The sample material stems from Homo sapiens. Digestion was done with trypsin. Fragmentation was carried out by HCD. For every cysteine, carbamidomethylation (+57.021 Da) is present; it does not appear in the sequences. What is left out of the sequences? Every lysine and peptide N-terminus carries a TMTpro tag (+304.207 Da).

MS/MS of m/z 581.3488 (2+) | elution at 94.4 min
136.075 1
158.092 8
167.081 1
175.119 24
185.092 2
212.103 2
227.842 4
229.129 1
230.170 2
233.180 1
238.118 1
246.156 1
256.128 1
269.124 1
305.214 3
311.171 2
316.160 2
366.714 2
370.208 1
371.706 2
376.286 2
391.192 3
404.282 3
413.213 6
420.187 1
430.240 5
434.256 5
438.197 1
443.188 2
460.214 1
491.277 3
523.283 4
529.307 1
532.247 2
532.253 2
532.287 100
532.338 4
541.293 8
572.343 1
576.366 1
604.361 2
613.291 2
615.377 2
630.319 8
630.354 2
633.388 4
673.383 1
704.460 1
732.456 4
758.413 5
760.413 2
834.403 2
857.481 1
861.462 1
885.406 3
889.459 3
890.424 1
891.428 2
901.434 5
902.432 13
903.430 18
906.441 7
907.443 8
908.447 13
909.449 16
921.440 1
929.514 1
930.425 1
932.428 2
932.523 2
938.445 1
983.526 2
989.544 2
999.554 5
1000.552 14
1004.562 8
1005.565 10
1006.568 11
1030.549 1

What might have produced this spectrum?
{"VQTVPSAR": "99%"}

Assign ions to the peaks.
y1-NH3 158.092, y1 175.119, y2-NH3 229.129, y2 246.156, tag ion 305.214, y3-NH3 316.160, a1 376.286, b1 404.282, y4-NH3 413.213, y4 430.240, y5 529.307, b2 532.338, precursor-H2O^2+ 572.343, b3-H2O 615.377, y6 630.354, b3 633.388, a4 704.460, b4 732.456, y7 758.413

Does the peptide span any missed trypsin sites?
Missed sites: 0.

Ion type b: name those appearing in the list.
b1, b2, b3 and b4.

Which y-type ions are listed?
y1, y2, y4, y5, y6 and y7.

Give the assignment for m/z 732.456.
m/z 732.456 = b4; the first 4 residues (VQTV), charge 1+.